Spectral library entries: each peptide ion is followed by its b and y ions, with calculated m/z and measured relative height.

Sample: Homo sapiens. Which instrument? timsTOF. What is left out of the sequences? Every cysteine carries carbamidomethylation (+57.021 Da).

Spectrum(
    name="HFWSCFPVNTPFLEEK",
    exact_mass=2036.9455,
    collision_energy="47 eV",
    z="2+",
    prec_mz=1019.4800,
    moz=np.array([276.155,285.135,405.198,471.214,518.282,665.350,718.277,762.403,863.451,865.345,977.494,1076.562,1173.615,1175.509,1276.557,1567.746]),
    rel=np.array([47,35,29,40,100,44,46,75,59,43,56,42,17,21,36,25]),
    ann=["y2","b2","y3","b3","y4","y5","b5","y6","y7","b6","y8","y9","y10","b9","b10","y13"]
)

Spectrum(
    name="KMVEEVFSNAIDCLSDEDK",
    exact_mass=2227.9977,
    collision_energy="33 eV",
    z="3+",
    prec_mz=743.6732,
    moz=np.array([262.140,359.211,432.220,488.254,568.276,593.241,617.296,624.818,706.325,716.365,863.433,866.356,950.465,981.383,1064.508,1094.467,1135.545,1165.504]),
    rel=np.array([100,55,88,46,75,83,63,58,24,64,37,62,75,76,13,55,39,15]),
    ann=["y2","b3","b7^2+","b4","b10^2+","y5","b5","b11^2+","y6","b6","b7","y7","b8","y8","b9","y9","b10","y10"]
)

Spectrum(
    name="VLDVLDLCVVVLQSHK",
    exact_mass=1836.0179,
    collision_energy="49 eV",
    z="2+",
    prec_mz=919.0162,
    moz=np.array([328.187,427.255,499.262,612.346,655.366,711.415,768.450,810.483,909.552,1027.549,1069.582,1126.618,1182.666]),
    rel=np.array([85,24,85,64,53,66,38,100,55,62,54,45,60]),
    ann=["b3","b4","y4","y5","b6","y6","b7","y7","y8","b9","y9","b10","y10"]
)

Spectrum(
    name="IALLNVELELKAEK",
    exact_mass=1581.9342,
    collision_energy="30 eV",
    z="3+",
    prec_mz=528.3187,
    moz=np.array([298.213,347.193,475.287,529.808,586.830,588.372,643.372,699.914,717.414,735.432,753.451,830.498,959.541,1058.609,1172.652,1285.736]),
    rel=np.array([96,56,100,92,58,47,61,74,44,67,32,75,59,18,45,46]),
    ann=["b3","y3","y4","y9^2+","y10^2+","y5","y11^2+","y12^2+","y6","y13^2+","b7","y7","y8","y9","y10","y11"]
)

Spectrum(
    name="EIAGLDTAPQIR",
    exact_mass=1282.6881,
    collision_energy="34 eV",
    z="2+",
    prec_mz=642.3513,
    moz=np.array([314.171,371.193,484.277,513.314,584.352,685.399,700.351,771.388,800.426,913.510,970.532,1041.569,1154.653]),
    rel=np.array([61,100,8,88,53,46,46,52,36,42,26,54,38]),
    ann=["b3","b4","b5","y4","y5","y6","b7","b8","y7","y8","y9","y10","y11"]
)

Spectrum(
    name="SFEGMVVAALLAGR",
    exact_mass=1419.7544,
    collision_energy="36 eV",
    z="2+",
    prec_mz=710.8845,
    moz=np.array([232.140,303.178,364.150,416.262,421.172,529.346,552.212,600.383,651.281,671.420,750.349,770.488,869.557,1000.597,1057.619,1186.661]),
    rel=np.array([75,80,95,59,100,47,88,45,75,54,54,88,46,17,60,27]),
    ann=["y2","y3","b3","y4","b4","y5","b5","y6","b6","y7","b7","y8","y9","y10","y11","y12"]
)

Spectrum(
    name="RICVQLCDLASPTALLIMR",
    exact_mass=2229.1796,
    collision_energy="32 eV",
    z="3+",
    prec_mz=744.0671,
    moz=np.array([306.159,385.721,419.243,457.778,501.294,523.250,529.292,532.328,615.310,645.412,657.350,658.826,716.449,757.876,770.434,817.496,906.479,914.549,930.465,1001.581,1045.492,1072.618,1158.576]),
    rel=np.array([47,86,66,100,41,57,100,22,89,31,75,86,8,69,86,75,48,90,25,27,19,34,53]),
    ann=["y2","b6^2+","y3","y8^2+","y9^2+","b8^2+","b4","y4","b10^2+","y5","b5","b11^2+","y6","b13^2+","b6","y7","b16^2+","y8","b7","y9","b8","y10","b9"]
)

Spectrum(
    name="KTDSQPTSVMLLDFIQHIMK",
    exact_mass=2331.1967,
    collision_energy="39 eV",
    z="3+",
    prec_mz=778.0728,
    moz=np.array([278.153,345.177,391.237,528.296,538.258,560.267,572.813,651.342,656.355,657.320,694.875,744.409,758.368,845.400,916.507,944.468,971.491,1031.534,1075.509,1144.618,1257.702,1416.704]),
    rel=np.array([82,30,44,38,73,6,48,59,36,39,96,18,69,95,27,100,31,16,31,25,44,41]),
    ann=["y2","b3","y3","y4","b10^2+","b5","y9^2+","b12^2+","y5","b6","y11^2+","y12^2+","b7","b8","y7","b9","b17^2+","y8","b10","y9","y10","b13"]
)

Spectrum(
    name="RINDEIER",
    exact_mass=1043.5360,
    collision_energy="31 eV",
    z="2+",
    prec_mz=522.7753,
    moz=np.array([304.162,417.246,499.262,546.288,628.305,661.315,741.389,775.358,870.432,888.442]),
    rel=np.array([45,100,58,57,29,7,29,61,51,24]),
    ann=["y2","y3","b4","y4","b5","y5","b6","y6","b7","y7"]
)

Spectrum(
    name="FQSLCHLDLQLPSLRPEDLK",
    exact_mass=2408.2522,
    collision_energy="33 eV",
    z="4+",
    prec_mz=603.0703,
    moz=np.array([260.197,276.134,527.798,601.319,648.370,887.497,957.536,1054.589]),
    rel=np.array([86,87,100,90,71,99,44,22]),
    ann=["y2","b2","y9^2+","y5","y11^2+","y15^2+","y8","y9"]
)

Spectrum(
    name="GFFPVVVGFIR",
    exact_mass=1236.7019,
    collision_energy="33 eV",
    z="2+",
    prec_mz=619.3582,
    moz=np.array([449.218,492.293,591.361,690.430,789.498,886.551,1033.619]),
    rel=np.array([20,24,89,57,40,100,14]),
    ann=["b4","y4","y5","y6","y7","y8","y9"]
)

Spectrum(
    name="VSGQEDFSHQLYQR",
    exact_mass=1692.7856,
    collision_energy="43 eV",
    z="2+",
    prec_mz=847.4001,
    moz=np.array([372.188,501.230,579.325,616.257,707.383,844.442,931.474,1078.543,1322.612,1519.681]),
    rel=np.array([60,91,52,86,88,30,56,64,100,30]),
    ann=["b4","b5","y4","b6","y5","y6","y7","y8","y10","b13"]
)